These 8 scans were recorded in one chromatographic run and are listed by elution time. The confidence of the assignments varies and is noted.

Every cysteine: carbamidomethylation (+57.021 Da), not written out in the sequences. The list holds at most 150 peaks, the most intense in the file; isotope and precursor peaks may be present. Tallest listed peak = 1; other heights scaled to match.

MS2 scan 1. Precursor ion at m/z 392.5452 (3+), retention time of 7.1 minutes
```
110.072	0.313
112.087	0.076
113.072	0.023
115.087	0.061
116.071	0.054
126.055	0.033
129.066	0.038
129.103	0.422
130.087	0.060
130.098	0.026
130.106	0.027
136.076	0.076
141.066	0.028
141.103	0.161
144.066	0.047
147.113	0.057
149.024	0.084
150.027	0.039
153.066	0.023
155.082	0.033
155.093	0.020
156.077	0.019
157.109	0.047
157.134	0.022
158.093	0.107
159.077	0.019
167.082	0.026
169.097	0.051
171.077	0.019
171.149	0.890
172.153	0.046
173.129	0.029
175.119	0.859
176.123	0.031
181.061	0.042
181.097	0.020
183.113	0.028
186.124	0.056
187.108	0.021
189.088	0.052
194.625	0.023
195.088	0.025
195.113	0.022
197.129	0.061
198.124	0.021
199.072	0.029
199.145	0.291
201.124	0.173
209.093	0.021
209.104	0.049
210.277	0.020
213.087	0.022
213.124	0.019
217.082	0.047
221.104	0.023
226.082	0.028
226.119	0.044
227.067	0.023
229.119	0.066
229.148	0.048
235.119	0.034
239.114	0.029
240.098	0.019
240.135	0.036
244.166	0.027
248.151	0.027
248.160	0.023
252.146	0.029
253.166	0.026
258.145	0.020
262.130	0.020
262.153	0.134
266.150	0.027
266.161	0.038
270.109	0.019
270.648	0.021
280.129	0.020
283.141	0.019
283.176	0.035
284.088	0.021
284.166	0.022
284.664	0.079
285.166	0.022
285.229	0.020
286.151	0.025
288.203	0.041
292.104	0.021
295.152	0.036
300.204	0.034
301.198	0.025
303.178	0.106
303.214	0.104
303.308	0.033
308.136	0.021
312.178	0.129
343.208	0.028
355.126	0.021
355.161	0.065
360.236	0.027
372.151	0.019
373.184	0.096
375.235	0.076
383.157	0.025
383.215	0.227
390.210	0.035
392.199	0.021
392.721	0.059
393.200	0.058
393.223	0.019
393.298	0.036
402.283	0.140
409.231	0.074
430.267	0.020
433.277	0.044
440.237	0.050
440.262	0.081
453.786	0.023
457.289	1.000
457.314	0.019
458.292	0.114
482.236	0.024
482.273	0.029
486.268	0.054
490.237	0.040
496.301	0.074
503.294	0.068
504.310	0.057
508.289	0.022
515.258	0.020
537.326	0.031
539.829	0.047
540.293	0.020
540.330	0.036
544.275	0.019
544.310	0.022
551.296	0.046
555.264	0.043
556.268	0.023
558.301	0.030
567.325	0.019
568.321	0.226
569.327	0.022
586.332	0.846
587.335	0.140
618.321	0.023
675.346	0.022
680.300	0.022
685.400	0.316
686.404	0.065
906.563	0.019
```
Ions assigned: 112.087 is imm(R-NH3); 157.109 is y1-H2O; 158.093 is y1-NH3; 175.119 is y1; 176.123 is y1 isotope; 270.648 is b5-H2O++; 288.203 is y2; 373.184 is b3; 375.235 is y3; 486.268 is y4-NH3; 503.294 is y4; 540.293 is b5-H2O; 558.301 is b5; 618.321 is y5; 675.346 is y6
Likeliest peptide: RTDKGDQSLR
Probability correct: 90%
Bonds covered: 7 of 9
Organism: Mus musculus
Order taken from the database: R1-D3

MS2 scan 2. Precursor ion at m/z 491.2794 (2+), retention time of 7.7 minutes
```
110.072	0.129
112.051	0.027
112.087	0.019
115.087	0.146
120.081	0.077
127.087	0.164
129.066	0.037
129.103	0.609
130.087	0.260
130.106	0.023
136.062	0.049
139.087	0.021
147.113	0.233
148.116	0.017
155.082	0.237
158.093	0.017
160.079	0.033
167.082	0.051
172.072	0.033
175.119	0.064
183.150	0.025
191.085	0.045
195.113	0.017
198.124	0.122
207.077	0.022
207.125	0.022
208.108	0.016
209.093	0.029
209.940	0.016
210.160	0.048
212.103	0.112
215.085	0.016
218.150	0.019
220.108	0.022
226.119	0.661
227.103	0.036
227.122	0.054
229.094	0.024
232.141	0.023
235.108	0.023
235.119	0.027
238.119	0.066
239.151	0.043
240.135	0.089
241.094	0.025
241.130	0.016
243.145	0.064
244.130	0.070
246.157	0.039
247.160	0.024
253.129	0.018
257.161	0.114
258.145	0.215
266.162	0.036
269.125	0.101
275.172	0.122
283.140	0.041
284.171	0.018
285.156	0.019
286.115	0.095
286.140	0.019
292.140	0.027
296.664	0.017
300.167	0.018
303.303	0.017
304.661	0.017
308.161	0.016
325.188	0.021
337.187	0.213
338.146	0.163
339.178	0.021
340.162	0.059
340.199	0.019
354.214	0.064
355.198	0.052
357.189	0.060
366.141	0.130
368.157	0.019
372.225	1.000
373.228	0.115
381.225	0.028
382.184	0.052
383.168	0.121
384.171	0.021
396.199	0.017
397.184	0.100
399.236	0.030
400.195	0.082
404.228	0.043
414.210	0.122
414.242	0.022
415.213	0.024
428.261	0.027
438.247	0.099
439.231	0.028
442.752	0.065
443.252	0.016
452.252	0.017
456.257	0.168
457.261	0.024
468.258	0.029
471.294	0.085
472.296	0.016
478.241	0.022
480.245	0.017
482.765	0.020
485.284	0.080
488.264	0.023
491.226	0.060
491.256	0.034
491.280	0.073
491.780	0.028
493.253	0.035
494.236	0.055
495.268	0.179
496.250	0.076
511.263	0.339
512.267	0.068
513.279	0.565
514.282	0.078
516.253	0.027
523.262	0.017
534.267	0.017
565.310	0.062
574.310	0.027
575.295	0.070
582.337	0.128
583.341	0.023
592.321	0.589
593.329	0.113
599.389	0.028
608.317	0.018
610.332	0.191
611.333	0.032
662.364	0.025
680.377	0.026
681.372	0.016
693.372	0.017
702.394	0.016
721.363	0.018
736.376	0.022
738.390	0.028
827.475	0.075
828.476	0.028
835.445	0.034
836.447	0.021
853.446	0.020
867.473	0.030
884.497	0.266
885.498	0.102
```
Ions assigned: 110.072 is imm(H); 129.103 is y1-H2O; 130.087 is y1-NH3; 130.106 is y1-H2O isotope; 147.113 is y1; 148.116 is y1 isotope; 218.150 is y2; 226.119 is b2-H2O; 227.103 is b2-NH3; 227.122 is b2-H2O isotope; 244.130 is b2; 257.161 is y3-H2O; 258.145 is y3-NH3; 275.172 is y3; 478.241 is b4; 482.765 is p-NH3++; 491.280 is p++; 491.780 is p++ isotope; 835.445 is b8; 836.447 is b8 isotope; 853.446 is y8
Likeliest peptide: KDHPKTGAK
Probability correct: 60%

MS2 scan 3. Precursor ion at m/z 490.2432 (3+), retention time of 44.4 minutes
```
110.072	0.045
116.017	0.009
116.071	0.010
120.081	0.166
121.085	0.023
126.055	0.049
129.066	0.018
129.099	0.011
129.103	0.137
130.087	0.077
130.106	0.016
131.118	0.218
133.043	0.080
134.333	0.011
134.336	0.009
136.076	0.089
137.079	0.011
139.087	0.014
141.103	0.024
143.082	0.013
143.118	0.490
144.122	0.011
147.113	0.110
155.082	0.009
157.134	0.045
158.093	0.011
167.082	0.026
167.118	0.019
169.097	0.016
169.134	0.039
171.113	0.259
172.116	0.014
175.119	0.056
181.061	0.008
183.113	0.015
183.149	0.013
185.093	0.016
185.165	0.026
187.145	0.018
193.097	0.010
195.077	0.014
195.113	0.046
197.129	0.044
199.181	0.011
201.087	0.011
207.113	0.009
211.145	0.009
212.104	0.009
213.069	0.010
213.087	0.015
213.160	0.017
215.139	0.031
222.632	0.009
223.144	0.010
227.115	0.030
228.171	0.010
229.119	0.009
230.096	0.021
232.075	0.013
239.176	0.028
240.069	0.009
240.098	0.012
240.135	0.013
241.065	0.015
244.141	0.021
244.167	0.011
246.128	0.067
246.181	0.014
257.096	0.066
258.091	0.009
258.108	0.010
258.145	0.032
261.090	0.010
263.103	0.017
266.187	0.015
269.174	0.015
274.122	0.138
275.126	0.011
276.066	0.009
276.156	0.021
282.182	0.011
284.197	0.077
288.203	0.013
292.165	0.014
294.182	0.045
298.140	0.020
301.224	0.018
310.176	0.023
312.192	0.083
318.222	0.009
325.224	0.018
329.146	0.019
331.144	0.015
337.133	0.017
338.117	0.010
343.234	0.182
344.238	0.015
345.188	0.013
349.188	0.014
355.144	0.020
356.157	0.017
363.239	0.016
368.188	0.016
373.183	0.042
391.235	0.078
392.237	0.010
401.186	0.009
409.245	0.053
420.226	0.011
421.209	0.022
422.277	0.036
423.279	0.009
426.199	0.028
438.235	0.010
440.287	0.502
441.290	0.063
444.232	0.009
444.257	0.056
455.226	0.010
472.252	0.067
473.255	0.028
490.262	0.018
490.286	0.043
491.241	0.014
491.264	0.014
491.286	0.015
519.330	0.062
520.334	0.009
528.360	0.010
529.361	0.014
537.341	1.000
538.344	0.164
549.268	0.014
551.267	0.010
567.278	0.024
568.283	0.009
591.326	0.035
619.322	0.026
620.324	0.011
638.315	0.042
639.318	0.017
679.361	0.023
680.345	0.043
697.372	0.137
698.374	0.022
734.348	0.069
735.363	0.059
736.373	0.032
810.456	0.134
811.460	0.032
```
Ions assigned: 120.081 is imm(F); 121.085 is imm(F) isotope; 129.103 is y1-H2O; 130.087 is y1-NH3; 130.106 is y1-H2O isotope; 136.076 is imm(Y); 137.079 is imm(Y) isotope; 147.113 is y1; 227.115 is b2-NH3; 244.141 is b2; 292.165 is y2-H2O; 310.176 is y2; 345.188 is a3; 356.157 is b3-NH3; 368.188 is y6++; 373.183 is b3; 420.226 is y3-H2O; 421.209 is y3-NH3; 438.235 is y3; 444.257 is a4; 455.226 is b4-NH3; 472.252 is b4; 473.255 is b4 isotope; 549.268 is y4-H2O; 567.278 is y4; 568.283 is y4 isotope; 591.326 is a5; 619.322 is b5; 620.324 is b5 isotope; 638.315 is y5; 639.318 is y5 isotope; 734.348 is b6; 735.363 is y6; 736.373 is y6 isotope
Likeliest peptide: SREVFDPAEQYK
Probability correct: 99%
Bonds covered: 10 of 11
Organism: Mus musculus
Order taken from the database: S1-R2
Further peaks fit a co-eluting peptide: AVLCPPPVK, charge 2, m/z 490.79; its peaks: 171.113 is b2; 246.181 is y2; 284.197 is b3; 343.234 is y3; 440.287 is y4; 444.232 is b4; 537.341 is y5; 697.372 is y6; 810.456 is y7

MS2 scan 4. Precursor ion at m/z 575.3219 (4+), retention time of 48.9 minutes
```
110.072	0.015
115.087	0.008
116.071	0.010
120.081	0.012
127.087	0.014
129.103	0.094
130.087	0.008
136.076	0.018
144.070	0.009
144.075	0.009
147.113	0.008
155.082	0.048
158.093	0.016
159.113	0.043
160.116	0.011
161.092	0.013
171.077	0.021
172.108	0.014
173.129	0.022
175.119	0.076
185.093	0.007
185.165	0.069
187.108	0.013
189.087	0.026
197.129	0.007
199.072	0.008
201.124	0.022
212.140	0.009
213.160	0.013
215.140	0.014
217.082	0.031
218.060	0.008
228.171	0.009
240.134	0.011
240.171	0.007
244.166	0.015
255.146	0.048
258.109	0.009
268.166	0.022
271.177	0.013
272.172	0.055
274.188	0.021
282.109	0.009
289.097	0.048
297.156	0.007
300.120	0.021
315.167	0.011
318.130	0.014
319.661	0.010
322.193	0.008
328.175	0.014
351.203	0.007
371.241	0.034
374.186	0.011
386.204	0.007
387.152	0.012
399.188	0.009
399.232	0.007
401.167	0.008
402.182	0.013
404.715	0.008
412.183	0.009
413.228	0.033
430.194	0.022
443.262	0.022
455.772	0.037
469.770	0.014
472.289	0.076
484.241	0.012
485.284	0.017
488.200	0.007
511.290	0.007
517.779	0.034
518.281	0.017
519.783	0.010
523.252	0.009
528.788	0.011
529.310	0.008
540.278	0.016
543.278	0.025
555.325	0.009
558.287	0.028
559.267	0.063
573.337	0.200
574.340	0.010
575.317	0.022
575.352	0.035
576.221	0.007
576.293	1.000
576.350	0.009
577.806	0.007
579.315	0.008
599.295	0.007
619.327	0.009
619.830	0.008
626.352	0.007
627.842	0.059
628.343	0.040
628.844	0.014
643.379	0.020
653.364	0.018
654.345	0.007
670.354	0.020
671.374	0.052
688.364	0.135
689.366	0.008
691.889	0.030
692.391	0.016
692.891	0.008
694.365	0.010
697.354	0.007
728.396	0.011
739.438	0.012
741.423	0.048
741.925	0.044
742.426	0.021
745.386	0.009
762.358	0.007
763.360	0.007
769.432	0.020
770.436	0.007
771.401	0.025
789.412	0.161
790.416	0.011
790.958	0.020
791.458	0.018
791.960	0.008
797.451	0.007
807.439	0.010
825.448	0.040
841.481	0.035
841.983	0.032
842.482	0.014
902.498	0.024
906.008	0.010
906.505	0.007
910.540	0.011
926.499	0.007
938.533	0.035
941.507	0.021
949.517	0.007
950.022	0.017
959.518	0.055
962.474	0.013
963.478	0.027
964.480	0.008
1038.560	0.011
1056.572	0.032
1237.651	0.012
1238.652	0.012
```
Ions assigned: 158.093 is y1-NH3; 175.119 is y1; 185.165 is a2; 213.160 is b2; 575.317 is p++++; 579.315 is y10++; 619.327 is y11-NH3++; 619.830 is y11-NH3++ isotope; 627.842 is y11++; 628.343 is y11++ isotope; 628.844 is y11++ 2nd isotope; 691.889 is y12++; 692.391 is y12++ isotope; 692.891 is y12++ 2nd isotope; 741.423 is y13++; 741.925 is y13++ isotope; 742.426 is y13++ 2nd isotope; 769.432 is y7; 770.436 is y7 isotope; 790.958 is y14++; 791.458 is y14++ isotope; 791.960 is y14++ 2nd isotope; 841.481 is y15++; 841.983 is y15++ isotope; 842.482 is y15++ 2nd isotope; 906.008 is y16++; 906.505 is y16++ isotope; 949.517 is y17++; 950.022 is y17++ isotope; 1237.651 is y11-NH3; 1238.652 is y11-NH3 isotope
Likeliest peptide: IVTSSETVVKPMTRPQAINAR
Probability correct: 90%
Bonds covered: 11 of 20
Organism: Mus musculus
Order taken from the database: I1-V2, T3-S4, M12-R14, P15-A20
Further peaks fit a co-eluting peptide: KGEKDIPGLTDTTVPR, charge 3, m/z 576.32; its peaks: 272.172 is y2; 315.167 is b3; 371.241 is y3; 443.262 is b4; 472.289 is y4; 558.287 is b5; 573.337 is y5; 671.374 is b6; 688.364 is y6; 789.412 is y7; 825.448 is b8; 902.498 is y8; 938.533 is b9; 959.518 is y9; 1056.572 is y10

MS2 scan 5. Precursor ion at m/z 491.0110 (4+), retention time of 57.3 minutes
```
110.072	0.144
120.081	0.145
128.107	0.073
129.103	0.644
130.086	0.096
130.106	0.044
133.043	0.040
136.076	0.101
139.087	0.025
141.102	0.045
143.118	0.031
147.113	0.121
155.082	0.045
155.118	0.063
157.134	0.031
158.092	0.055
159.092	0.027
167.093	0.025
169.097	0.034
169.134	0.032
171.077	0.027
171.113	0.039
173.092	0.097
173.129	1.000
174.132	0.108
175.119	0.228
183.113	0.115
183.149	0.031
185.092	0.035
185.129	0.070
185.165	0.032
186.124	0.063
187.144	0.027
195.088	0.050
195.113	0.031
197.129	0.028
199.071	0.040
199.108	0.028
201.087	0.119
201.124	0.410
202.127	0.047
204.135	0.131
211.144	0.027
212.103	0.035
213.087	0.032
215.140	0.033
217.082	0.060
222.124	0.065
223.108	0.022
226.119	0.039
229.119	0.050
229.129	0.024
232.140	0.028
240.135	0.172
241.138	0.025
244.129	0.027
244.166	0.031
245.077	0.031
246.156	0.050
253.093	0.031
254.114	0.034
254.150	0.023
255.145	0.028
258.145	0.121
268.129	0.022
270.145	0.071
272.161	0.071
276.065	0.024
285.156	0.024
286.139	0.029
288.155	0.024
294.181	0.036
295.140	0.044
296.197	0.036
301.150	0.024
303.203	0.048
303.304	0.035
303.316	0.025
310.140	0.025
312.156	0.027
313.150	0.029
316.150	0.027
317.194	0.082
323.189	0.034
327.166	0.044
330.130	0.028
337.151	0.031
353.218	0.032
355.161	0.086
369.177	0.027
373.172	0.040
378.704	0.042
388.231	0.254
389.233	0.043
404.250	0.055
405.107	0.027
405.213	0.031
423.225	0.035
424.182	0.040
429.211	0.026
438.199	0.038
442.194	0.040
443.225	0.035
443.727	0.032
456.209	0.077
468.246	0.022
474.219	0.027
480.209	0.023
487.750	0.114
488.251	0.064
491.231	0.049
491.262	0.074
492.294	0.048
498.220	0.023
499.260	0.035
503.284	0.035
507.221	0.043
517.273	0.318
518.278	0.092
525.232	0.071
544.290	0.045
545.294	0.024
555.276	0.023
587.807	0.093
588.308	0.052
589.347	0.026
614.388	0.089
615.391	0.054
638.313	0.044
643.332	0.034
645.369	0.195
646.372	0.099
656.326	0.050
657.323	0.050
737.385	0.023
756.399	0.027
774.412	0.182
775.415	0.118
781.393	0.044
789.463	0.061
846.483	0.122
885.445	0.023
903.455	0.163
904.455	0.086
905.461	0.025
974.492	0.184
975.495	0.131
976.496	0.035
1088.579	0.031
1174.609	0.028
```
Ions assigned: 158.092 is y1-NH3; 175.119 is y1; 229.129 is y2-NH3; 240.135 is b2-H2O; 241.138 is b2-H2O isotope; 246.156 is y2; 254.150 is SLA-H2O internal; 258.145 is b2; 270.145 is SLS-H2O internal; 272.161 is SLA internal; 288.155 is SLS internal; 317.194 is y3; 323.189 is y6++; 330.130 is AEE internal; 355.161 is b3-H2O; 373.172 is b3; 378.704 is y7-H2O++; 388.231 is y4; 389.233 is y4 isotope; 443.225 is y8-H2O++; 443.727 is y8-H2O++ isotope; 456.209 is b4-H2O; 474.219 is b4; 487.750 is y9++; 488.251 is y9++ isotope; 499.260 is y5-H2O; 517.273 is y5; 518.278 is y5 isotope; 544.290 is y10++; 587.807 is y11++; 588.308 is y11++ isotope; 645.369 is y6; 646.372 is y6 isotope; 656.326 is b6-H2O; 756.399 is y7-H2O; 774.412 is y7; 775.415 is y7 isotope; 885.445 is y8-H2O; 903.455 is y8; 904.455 is y8 isotope; 905.461 is y8 2nd isotope; 974.492 is y9; 975.495 is y9 isotope; 976.496 is y9 2nd isotope; 1174.609 is y11
Likeliest peptide: EKDTLSLSLAEEKEAAAR
Probability correct: 99%
Bonds covered: 14 of 17
Organism: Mus musculus
Order taken from the database: E1-K2, L5-L7

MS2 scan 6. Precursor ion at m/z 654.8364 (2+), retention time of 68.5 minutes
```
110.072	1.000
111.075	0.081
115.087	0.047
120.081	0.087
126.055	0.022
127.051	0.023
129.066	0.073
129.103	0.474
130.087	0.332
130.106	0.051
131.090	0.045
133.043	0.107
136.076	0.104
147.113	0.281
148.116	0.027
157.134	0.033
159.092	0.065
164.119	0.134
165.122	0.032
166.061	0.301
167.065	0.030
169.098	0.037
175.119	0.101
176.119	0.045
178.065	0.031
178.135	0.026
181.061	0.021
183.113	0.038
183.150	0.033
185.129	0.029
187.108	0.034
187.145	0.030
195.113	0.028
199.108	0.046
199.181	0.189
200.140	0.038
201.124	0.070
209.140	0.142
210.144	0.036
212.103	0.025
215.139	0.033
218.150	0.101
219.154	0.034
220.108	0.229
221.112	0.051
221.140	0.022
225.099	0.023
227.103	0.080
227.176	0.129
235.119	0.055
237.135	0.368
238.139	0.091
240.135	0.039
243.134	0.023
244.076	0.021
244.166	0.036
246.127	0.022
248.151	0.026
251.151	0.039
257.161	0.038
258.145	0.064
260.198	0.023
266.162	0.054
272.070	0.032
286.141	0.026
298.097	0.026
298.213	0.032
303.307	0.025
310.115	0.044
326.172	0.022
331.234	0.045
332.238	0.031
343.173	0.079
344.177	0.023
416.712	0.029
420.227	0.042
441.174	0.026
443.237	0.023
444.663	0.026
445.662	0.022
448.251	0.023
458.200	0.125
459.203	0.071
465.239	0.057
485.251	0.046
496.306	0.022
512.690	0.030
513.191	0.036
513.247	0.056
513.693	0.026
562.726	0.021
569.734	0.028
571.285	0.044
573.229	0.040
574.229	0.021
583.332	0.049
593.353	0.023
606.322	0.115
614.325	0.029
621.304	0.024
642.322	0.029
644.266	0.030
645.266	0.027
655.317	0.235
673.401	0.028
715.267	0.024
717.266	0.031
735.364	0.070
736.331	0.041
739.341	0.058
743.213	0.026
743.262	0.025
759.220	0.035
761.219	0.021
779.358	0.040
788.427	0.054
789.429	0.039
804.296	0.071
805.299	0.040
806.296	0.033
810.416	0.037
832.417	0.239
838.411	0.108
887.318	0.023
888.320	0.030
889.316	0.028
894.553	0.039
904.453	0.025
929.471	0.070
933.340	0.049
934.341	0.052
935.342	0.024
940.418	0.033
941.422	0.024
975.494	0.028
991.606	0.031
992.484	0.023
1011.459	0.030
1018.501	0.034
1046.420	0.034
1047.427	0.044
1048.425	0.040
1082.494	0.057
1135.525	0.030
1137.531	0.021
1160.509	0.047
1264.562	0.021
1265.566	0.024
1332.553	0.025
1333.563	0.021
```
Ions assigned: 120.081 is imm(F); 129.103 is y1-H2O; 130.087 is y1-NH3; 130.106 is y1-H2O isotope; 131.090 is y1-NH3 isotope; 133.043 is imm(C(cam)); 147.113 is y1; 148.116 is y1 isotope; 199.181 is a2; 227.176 is b2; 260.198 is y2; 298.213 is b3; 420.227 is y3; 621.304 is y5; 736.331 is y6; 940.418 is y8; 941.422 is y8 isotope; 1011.459 is y9; 1082.494 is y10
Likeliest peptide: LLAAGFDNSCIK
Probability correct: 99%
Bonds covered: 8 of 11
Organism: Mus musculus
Order taken from the database: G5-F6, N8-S9

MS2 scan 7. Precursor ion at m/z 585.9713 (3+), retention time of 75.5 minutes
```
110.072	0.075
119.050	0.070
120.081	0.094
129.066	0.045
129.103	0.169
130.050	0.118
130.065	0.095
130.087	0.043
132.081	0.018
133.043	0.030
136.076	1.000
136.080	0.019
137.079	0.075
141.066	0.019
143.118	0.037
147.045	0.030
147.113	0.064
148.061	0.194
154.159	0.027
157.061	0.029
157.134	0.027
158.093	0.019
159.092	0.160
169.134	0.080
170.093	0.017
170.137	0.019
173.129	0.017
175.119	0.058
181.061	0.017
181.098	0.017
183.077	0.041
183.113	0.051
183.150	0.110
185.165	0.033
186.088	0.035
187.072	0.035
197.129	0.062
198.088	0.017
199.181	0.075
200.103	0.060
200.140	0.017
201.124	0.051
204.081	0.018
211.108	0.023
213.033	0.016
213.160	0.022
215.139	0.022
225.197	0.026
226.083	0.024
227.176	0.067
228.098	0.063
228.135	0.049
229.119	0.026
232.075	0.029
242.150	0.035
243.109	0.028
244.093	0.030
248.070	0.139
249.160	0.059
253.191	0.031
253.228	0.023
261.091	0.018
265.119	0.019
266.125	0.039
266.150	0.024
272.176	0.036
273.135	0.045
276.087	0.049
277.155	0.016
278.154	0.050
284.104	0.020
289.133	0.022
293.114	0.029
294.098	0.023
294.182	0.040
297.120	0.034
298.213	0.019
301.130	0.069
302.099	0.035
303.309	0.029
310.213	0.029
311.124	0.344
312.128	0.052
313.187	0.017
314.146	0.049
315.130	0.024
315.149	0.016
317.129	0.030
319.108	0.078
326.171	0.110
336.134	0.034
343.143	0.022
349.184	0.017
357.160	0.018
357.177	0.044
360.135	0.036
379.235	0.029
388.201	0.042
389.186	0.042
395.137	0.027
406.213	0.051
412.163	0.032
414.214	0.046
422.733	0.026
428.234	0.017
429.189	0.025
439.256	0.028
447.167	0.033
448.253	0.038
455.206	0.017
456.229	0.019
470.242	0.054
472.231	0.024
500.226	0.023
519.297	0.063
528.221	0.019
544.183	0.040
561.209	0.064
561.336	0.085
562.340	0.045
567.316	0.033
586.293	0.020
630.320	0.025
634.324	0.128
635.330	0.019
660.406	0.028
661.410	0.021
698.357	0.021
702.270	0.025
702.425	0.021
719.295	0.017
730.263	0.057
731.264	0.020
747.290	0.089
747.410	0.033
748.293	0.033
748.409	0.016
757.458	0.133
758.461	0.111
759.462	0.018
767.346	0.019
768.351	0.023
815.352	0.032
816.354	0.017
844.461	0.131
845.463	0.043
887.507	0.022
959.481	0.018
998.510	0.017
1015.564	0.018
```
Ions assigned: 129.103 is y1-H2O; 130.087 is y1-NH3; 147.113 is y1; 199.181 is a2; 227.176 is b2; 278.154 is y2; 298.213 is b3; 388.201 is y3-H2O; 389.186 is y3-NH3; 406.213 is y3; 422.733 is y7++; 519.297 is y4; 634.324 is y5; 635.330 is y5 isotope; 747.410 is y6; 748.409 is y6 isotope; 844.461 is y7; 845.463 is y7 isotope
Likeliest peptide: ILAQDGEGQPIDIQMK
Probability correct: 90%
Bonds covered: 9 of 15
Organism: Mus musculus
Order taken from the database: Q4-Q9
Further peaks fit a co-eluting peptide: AGHFDKEIVPVLVSSR, charge 3, m/z 585.33; its peaks: 129.066 is b2; 175.119 is y1; 266.125 is b3; 349.184 is y3; 448.253 is y4; 528.221 is b5; 561.336 is y5; 660.406 is y6; 757.458 is y7

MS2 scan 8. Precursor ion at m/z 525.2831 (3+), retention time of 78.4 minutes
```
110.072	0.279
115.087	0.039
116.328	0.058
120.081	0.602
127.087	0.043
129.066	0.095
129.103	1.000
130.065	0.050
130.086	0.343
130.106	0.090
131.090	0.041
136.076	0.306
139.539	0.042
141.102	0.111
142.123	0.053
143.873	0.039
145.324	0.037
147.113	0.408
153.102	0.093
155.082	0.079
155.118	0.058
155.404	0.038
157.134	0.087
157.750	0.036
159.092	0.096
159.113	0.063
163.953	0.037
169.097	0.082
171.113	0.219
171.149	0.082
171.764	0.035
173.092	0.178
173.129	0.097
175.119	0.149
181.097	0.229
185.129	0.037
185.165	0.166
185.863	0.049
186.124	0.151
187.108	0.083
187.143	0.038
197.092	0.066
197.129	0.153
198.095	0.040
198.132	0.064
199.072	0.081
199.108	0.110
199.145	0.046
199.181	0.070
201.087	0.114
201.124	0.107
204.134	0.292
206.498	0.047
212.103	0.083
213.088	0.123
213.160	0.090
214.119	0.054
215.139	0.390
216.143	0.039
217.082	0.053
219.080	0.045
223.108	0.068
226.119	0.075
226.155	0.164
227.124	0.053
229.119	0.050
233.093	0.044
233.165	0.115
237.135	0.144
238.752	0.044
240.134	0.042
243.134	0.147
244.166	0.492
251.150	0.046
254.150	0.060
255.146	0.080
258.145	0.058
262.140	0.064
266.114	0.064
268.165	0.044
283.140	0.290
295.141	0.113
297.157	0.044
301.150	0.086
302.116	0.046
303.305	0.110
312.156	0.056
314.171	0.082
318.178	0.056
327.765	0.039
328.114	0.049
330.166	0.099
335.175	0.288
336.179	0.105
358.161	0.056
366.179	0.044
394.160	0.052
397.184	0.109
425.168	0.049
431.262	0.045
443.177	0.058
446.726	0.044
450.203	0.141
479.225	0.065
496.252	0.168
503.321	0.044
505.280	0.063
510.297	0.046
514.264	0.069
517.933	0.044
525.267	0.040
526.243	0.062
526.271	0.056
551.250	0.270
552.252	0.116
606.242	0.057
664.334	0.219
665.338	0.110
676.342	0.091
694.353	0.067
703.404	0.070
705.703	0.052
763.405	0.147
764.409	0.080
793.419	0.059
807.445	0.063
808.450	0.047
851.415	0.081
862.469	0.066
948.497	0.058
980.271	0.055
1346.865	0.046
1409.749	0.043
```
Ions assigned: 129.103 is y1-H2O; 130.086 is y1-NH3; 130.106 is y1-H2O isotope; 131.090 is y1-NH3 isotope; 147.113 is y1; 186.124 is a2; 187.108 is y2-NH3; 197.092 is b2-NH3; 204.134 is y2; 214.119 is b2; 283.140 is b3-H2O; 301.150 is b3; 312.156 is LTD-H2O internal; 330.166 is LTD internal; 335.175 is y3; 336.179 is y3 isotope; 450.203 is y4; 496.252 is b5-H2O; 514.264 is b5; 551.250 is y5; 552.252 is y5 isotope; 664.334 is y6; 665.338 is y6 isotope; 694.353 is b7-H2O; 763.405 is y7; 764.409 is y7 isotope; 793.419 is b8-H2O; 862.469 is y8
Likeliest peptide: VNSVNPTVVLTDMGK
Probability correct: 99%
Bonds covered: 11 of 14
Organism: Mus musculus
Order taken from the database: V1-N2, V4-N5, P6-T7

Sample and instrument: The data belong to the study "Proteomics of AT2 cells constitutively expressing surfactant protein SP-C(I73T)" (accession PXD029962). The sample analysed here came from Mus musculus. Conditions of this sample: strain: C57BL/6J; material: isolated lung alveolar type 2 cells; genotype: wild type (WT/CreERT). Protein cleavage by trypsin. The instrument was Q Exactive HF, and the fragmentation method was HCD.